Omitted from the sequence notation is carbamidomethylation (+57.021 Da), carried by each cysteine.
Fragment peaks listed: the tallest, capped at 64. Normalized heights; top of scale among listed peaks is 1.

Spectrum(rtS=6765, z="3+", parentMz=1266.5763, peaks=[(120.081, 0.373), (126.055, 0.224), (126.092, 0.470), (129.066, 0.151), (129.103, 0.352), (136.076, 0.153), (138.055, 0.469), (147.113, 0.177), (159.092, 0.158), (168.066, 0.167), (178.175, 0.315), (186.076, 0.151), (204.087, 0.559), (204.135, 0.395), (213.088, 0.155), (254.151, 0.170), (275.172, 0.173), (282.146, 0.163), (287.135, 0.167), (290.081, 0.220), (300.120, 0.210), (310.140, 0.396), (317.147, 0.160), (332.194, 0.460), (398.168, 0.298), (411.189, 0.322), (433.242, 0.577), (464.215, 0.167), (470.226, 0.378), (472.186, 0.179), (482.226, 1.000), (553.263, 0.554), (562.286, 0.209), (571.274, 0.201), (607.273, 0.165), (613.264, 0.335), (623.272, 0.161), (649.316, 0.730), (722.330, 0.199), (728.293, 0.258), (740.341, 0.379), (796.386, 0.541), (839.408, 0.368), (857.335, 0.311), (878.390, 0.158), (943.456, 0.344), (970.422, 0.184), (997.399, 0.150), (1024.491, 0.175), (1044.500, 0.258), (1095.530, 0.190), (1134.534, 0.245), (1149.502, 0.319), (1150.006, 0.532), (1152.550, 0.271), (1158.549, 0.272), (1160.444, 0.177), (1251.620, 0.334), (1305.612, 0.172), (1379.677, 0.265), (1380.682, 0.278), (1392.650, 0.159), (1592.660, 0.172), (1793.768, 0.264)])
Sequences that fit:
* QGLEAMDEILSSPEPPDPAEVGDLFYDCVDTEMK (0.60)
Marked peaks: 120.08 immonium F; 129.10 y1-H2O; 136.08 immonium Y; 147.11 y1; 282.15 b3-NH3; 310.14 PPD internal; 411.19 b4-NH3; 482.23 b5-NH3; 607.27 PPDPAE internal; 613.26 b6-NH3; 623.27 y5; 728.29 b7-NH3; 857.34 b8-NH3; 970.42 b9-NH3; 997.40 y8; 1149.50 y20(2+); 1150.01 y20(2+) iso1; 1592.66 y13

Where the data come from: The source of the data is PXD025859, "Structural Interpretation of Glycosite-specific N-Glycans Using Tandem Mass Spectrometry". Proteins reduced (DTT), alkylated (iodoacetamide), trypsin digested twice, desalted on C18/HLB; intact glycopeptides enriched by Oasis MAX and/or ZIC-HILIC in different orders; some treated with exoglycosidases; LC-MS/MS on Orbitrap Fusion Lumos with stepped collision energy. Proteolysis was carried out with trypsin. Mass spectrometer: Orbitrap Fusion Lumos. Fragmentation method: HCD.